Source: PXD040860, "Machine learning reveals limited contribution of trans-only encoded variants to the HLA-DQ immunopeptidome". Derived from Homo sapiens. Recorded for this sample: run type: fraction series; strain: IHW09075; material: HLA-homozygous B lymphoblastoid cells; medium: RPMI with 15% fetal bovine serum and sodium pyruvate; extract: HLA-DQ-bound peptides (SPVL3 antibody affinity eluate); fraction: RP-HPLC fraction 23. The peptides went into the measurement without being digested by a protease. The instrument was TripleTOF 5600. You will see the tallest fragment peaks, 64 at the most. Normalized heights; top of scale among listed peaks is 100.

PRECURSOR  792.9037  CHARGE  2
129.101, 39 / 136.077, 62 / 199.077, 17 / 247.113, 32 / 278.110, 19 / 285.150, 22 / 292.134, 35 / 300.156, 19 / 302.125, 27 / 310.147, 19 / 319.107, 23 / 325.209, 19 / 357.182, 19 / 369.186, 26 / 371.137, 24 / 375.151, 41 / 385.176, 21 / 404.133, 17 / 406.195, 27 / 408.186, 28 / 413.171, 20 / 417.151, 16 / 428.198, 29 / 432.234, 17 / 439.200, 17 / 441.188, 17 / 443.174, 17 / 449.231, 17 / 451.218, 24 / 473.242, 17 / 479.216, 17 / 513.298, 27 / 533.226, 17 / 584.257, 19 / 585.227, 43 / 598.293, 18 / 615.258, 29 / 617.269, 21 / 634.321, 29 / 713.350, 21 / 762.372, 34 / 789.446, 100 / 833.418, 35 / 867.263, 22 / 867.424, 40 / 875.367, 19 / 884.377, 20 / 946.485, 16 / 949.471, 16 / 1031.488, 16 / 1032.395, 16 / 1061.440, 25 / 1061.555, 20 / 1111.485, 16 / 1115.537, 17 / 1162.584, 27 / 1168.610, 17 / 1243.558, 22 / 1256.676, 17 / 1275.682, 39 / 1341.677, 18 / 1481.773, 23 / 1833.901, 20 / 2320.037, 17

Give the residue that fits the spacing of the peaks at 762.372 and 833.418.
Difference 71.046, in line with alanine (A) (residue mass 71.037).

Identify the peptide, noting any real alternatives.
{"KNYDIGAALDTIQY": "99%"}

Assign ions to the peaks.
y2 (310.147) | b3 (406.195) | b5 (634.321) | b7 (762.372) | b8 (833.418) | b9 (946.485) | b10 (1061.555) | b11 (1162.584) | b12 (1275.682) | y2-18 (292.134) | b5-17 (617.269) | internal ALD (300.156) | internal DIGA (357.182) | Imm-Y (136.077)

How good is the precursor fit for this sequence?
From the calculated m/z, 792.8988, an error of +6.1 ppm follows.